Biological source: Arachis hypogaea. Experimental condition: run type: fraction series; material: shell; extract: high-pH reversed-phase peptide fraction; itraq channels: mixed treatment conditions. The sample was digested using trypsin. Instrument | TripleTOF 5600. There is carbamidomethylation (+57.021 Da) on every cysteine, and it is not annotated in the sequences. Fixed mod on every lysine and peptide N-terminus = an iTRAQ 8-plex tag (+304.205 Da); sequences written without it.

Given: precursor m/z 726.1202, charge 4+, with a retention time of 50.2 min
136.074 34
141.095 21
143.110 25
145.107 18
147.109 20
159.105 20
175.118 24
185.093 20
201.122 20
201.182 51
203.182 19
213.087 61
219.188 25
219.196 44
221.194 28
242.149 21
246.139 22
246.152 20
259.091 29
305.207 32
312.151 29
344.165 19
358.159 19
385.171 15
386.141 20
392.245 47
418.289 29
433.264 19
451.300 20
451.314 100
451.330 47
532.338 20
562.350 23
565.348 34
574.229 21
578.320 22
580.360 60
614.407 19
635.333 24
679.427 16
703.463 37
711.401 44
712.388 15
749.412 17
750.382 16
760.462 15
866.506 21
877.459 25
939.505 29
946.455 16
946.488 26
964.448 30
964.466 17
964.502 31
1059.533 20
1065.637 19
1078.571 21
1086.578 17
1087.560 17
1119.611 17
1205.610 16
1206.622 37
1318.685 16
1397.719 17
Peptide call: SWGNQSLQLADPDVFDIMEK (0.99)
Modified residues: only the fixed ones; Elemental formula: C115[13C]14H201N31[15N]2O40S; Mass error: -11.1 ppm; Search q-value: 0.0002
Fragment matches:
y1: 451.31
y2: 580.36
y3: 711.40
y5: 939.51
y6: 1086.58
y9: 1397.72
b1: 392.25
b2: 578.32
b3: 635.33
b5: 877.46
b6: 964.47
b8: 1205.61
b9: 1318.69
y2-H2O: 562.35
b6-H2O: 946.46
b7-H2O: 1059.53
PDV internal: 312.15